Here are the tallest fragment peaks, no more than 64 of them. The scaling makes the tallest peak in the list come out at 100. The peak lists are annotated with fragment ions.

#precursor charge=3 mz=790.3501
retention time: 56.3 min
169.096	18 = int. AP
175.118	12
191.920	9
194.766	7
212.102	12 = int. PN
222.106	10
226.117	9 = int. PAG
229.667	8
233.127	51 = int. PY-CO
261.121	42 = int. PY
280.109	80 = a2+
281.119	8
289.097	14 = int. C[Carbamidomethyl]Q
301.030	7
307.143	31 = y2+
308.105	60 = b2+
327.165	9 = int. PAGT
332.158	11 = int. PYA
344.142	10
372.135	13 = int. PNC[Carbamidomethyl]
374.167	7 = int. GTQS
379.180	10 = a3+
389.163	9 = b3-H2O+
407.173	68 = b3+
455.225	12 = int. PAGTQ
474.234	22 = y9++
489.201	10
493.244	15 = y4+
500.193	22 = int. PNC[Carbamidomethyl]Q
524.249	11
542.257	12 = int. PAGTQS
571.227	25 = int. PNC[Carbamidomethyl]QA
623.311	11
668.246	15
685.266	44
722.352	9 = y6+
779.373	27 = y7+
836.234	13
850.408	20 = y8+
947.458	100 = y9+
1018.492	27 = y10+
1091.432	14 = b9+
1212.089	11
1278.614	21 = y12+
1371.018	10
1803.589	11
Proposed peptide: C[Carbamidomethyl]FVPNC[Carbamidomethyl]QANPYAPAGTQSVC[Carbamidomethyl]K - almost certain
Mods: carbamidomethylation on C1, carbamidomethylation on C6 and carbamidomethylation on C20; Formula: C100H153N29O32S3; Error: -4.8 ppm; Intensity explained: 79%; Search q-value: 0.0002; Protein match: Uncharacterized protein (NITMOv2_0925, A0A0K2G915); Residues: 6-26; Species: Nitrospira moscoviensis

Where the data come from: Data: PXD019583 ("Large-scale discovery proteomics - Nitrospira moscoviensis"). The sample is from Nitrospira moscoviensis. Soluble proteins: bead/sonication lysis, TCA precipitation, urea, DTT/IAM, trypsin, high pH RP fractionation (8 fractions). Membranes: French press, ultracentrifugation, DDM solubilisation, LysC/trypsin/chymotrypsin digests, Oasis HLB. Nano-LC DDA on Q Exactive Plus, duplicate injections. Experimental condition: run type: fraction series; strain: M-1; genome: NZ_CP011801.1; material: cells; medium: NOB mineral salts medium with nitrite; setting: membrane bioreactor, steady state; extract: soluble protein fraction, high pH reversed-phase fractionated; fraction: high pH fraction 5. Digestion: trypsin.